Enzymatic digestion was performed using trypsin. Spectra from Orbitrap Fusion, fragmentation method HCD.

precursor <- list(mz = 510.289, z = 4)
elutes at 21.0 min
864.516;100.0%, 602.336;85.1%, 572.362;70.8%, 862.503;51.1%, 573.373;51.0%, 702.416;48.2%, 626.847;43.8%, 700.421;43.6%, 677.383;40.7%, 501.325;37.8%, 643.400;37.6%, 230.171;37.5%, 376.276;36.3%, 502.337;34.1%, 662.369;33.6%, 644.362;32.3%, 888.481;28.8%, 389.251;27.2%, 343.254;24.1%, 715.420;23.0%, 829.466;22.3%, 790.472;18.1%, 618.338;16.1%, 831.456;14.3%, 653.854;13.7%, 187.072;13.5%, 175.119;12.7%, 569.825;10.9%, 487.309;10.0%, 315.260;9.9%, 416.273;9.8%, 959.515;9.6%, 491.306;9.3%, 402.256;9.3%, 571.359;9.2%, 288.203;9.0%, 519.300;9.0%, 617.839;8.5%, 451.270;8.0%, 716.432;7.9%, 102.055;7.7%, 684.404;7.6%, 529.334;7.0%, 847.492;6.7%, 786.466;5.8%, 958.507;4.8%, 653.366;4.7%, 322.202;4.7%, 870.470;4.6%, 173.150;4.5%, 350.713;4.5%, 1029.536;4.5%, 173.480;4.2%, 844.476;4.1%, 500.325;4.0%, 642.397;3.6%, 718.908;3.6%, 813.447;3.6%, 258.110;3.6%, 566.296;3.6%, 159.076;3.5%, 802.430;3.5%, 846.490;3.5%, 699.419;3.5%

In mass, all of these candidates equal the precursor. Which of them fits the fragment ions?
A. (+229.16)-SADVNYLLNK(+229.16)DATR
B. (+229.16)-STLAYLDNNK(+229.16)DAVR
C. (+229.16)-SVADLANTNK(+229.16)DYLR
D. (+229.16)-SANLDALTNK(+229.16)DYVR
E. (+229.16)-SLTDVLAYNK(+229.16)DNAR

(C)
How many b and y ions does each candidate match? 3 for A, 1 for B, 14 for C, 1 for D and 1 for E.

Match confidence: confident
What each peak is:
y1+: 175.12
y2+: 288.20
y3+: 451.27
y4+: 566.30
y6++: 519.30
y7++: 569.83
y8++: 626.85
y9++: 662.37
y10++: 718.91
b2+: 416.27
b3+: 487.31
b4+: 602.34
b5+: 715.42
b6+: 786.47
y8-H2O++: 617.84
y8-NH3++: 618.34
y9-H2O++: 653.37
y9-NH3++: 653.85
intact tag: 230.17
Likely interfering peptide: (+229.16)-ATVAAGEEALTIR (3+), giving y3+ 389.25, b2+ 402.26, b3+ 501.33, y4+ 502.34, b4+ 572.36, y5+ 573.37, b5+ 643.40, b6+ 700.42, y6+ 702.42, b7+ 829.47, y7+ 831.46, y8+ 888.48, b8+ 958.51, y9+ 959.52